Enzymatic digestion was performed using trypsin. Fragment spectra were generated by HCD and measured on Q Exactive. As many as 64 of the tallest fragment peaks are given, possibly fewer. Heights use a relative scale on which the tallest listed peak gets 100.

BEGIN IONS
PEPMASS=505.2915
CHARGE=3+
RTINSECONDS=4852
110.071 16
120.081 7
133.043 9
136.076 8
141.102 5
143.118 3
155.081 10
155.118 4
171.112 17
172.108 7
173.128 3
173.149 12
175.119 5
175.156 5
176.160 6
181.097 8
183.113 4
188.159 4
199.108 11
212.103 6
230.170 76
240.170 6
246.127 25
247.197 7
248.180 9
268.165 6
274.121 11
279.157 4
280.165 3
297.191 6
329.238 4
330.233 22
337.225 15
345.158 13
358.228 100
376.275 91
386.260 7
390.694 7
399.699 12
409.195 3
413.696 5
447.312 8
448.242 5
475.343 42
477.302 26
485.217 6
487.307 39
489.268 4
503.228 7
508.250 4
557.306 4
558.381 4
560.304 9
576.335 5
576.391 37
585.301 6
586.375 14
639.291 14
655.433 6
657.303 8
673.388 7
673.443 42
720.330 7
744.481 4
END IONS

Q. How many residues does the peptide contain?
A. A total of 13 residues.

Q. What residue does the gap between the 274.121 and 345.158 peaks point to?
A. That is a gap of 71.037, so it matches alanine (A) (residue mass 71.037).

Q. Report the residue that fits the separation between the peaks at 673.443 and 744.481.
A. The peaks are 71.038 apart, matching alanine (A) with residue mass 71.037.

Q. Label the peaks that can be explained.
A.
376.275	y1+
230.170	intact tag
673.443	y4+
475.343	y2+
576.391	y3+
246.127	a2+
337.225	y4++
639.291	b7-H2O+
345.158	b3+
274.121	b2+
133.043	a1+
657.303	b7+
503.228	b5+
268.165	internal PGI
212.103	internal GPG
485.217	b5-H2O+
655.433	y4-H2O+
558.381	y3-H2O+
744.481	y5+

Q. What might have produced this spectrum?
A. C(cam)LATGPGIAPTVK(tmt)
Probability correct: 99%

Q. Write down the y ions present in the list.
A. y1, y2, y3, y4 and y5.

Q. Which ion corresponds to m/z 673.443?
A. m/z 673.443 represents y4+, namely the last 4 residues (PTVK), charge 1+.